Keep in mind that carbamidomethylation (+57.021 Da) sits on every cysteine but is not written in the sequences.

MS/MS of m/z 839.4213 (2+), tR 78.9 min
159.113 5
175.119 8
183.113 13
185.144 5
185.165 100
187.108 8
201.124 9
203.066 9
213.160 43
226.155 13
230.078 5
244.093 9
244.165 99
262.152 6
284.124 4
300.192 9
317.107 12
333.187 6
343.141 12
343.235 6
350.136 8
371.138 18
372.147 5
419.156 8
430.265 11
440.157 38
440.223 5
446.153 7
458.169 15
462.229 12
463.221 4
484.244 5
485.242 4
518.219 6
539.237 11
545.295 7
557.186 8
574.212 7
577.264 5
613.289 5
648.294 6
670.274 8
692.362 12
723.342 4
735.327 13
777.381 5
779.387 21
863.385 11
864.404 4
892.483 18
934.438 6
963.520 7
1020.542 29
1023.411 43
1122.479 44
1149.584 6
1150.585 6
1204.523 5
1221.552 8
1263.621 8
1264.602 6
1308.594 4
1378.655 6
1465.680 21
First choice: IVSDNEGALSFDSVPK, secure
Elemental formula: C73H116N18O27 | Theoretical neutral mass: 1676.8257 Da | Error: +1.4 ppm | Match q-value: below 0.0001 | Order not fixed by the main ion series: I1-V2, P15-K16
Fragment assignments:
159.113 5 int VS-CO
175.119 8 n/a
183.113 13 int LS-H2O
185.144 5 n/a
185.165 100 a2
187.108 8 int VS
201.124 9 int LS
203.066 9 int SD
213.160 43 b2
226.155 13 y2-H2O
230.078 5 int DN
244.093 9 int NE
244.165 99 y2
262.152 6 n/a
284.124 4 n/a
300.192 9 b3
317.107 12 int SDN
333.187 6 n/a
343.141 12 n/a
343.235 6 y3
350.136 8 int SFD
371.138 18 n/a
372.147 5 n/a
419.156 8 n/a
430.265 11 y4
440.157 38 n/a
440.223 5 n/a
446.153 7 int SDNE
458.169 15 n/a
462.229 12 n/a
463.221 4 int LSFD
484.244 5 n/a
485.242 4 n/a
518.219 6 n/a
539.237 11 n/a
545.295 7 y5
557.186 8 n/a
574.212 7 n/a
577.264 5 n/a
613.289 5 n/a
648.294 6 n/a
670.274 8 n/a
692.362 12 y6
723.342 4 n/a
735.327 13 n/a
777.381 5 n/a
779.387 21 y7
863.385 11 n/a
864.404 4 n/a
892.483 18 y8
934.438 6 n/a
963.520 7 y9
1020.542 29 y10
1023.411 43 n/a
1122.479 44 n/a
1149.584 6 y11
1150.585 6 y11 isotope
1204.523 5 n/a
1221.552 8 n/a
1263.621 8 y12
1264.602 6 n/a
1308.594 4 n/a
1378.655 6 y13
1465.680 21 y14

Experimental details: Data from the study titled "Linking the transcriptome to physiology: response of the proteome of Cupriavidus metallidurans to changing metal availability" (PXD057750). The sample is from Cupriavidus metallidurans CH34. Recorded for this sample: medium: Tris-buffered mineral salt medium with sodium gluconate. Proteolysis was carried out with trypsin. Spectra from Orbitrap Exploris 480, fragmentation method HCD.